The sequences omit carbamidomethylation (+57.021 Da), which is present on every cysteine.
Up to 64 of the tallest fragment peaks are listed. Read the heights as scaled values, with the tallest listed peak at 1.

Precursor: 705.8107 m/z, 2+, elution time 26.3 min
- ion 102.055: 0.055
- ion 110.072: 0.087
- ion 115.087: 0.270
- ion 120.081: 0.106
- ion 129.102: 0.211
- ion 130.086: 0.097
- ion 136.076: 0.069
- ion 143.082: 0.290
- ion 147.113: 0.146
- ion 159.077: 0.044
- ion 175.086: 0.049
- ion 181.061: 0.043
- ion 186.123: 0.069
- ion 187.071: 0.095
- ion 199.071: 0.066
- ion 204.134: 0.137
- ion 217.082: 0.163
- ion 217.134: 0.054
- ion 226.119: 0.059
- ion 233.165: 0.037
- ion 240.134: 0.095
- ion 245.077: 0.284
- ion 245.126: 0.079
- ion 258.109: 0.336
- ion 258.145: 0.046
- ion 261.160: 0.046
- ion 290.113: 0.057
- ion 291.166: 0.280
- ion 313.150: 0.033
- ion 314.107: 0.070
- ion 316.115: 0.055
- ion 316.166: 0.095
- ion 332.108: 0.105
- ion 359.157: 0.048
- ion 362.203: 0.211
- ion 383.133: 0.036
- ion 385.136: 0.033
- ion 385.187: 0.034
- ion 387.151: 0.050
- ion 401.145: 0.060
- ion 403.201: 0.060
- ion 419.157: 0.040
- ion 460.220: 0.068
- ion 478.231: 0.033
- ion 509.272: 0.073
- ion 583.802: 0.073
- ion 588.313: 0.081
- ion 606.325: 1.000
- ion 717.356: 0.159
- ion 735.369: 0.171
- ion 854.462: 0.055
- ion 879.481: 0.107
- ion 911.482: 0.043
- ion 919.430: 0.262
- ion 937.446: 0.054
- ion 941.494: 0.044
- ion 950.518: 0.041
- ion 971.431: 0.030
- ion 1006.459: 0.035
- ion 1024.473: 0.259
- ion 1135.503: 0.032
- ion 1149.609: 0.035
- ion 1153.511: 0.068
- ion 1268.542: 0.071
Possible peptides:
1. AADESW[Oxidation]EPFASGK	0.90
Modifications: oxidation on W6; Formula: C62H87N15O23; Monoisotopic mass: 1409.6099 Da; Error: -2.2 ppm; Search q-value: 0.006; Observed mass: 1409.607 Da
Peak identities:
- ion 102.055: 0.055 immonium E
- ion 110.072: 0.087 ?
- ion 115.087: 0.270 a2
- ion 120.081: 0.106 immonium F
- ion 129.102: 0.211 y1-H2O
- ion 130.086: 0.097 y1-NH3
- ion 136.076: 0.069 ?
- ion 143.082: 0.290 b2
- ion 147.113: 0.146 y1
- ion 159.077: 0.044 int(AS)
- ion 175.086: 0.049 ?
- ion 181.061: 0.043 ?
- ion 186.123: 0.069 y2-H2O
- ion 187.071: 0.095 int(AD)
- ion 199.071: 0.066 int(ES-H2O)
- ion 204.134: 0.137 y2
- ion 217.082: 0.163 int(ES)
- ion 217.134: 0.054 int(PF-CO)
- ion 226.119: 0.059 ?
- ion 233.165: 0.037 ?
- ion 240.134: 0.095 ?
- ion 245.077: 0.284 int(DE)
- ion 245.126: 0.079 int(PF)
- ion 258.109: 0.336 b3
- ion 258.145: 0.046 ?
- ion 261.160: 0.046 ?
- ion 290.113: 0.057 int(SW[Oxidation])
- ion 291.166: 0.280 y3
- ion 313.150: 0.033 ?
- ion 314.107: 0.070 ?
- ion 316.115: 0.055 int(ADE)
- ion 316.166: 0.095 int(PFA)
- ion 332.108: 0.105 int(DES)
- ion 359.157: 0.048 a4
- ion 362.203: 0.211 y4
- ion 383.133: 0.036 ?
- ion 385.136: 0.033 ?
- ion 385.187: 0.034 ?
- ion 387.151: 0.050 b4
- ion 401.145: 0.060 int(ESW[Oxidation]-H2O)
- ion 403.201: 0.060 int(PFAS)
- ion 419.157: 0.040 int(ESW[Oxidation])
- ion 460.220: 0.068 y8-H2O++
- ion 478.231: 0.033 ?
- ion 509.272: 0.073 y5
- ion 583.802: 0.073 ?
- ion 588.313: 0.081 y6-H2O
- ion 606.325: 1.000 y6
- ion 717.356: 0.159 y7-H2O
- ion 735.369: 0.171 y7
- ion 854.462: 0.055 ?
- ion 879.481: 0.107 ?
- ion 911.482: 0.043 ?
- ion 919.430: 0.262 y8-H2O
- ion 937.446: 0.054 y8
- ion 941.494: 0.044 ?
- ion 950.518: 0.041 ?
- ion 971.431: 0.030 ?
- ion 1006.459: 0.035 y9-H2O
- ion 1024.473: 0.259 y9
- ion 1135.503: 0.032 y10-H2O
- ion 1149.609: 0.035 ?
- ion 1153.511: 0.068 y10
- ion 1268.542: 0.071 y11

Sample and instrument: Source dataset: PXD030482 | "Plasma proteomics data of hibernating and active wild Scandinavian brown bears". Sample: Ursus arctos arctos. Conditions of this sample: material: blood plasma (EDTA); extract: 50K MWCO filter permeate. Protein cleavage by trypsin. Instrument: Q Exactive HF, HCD.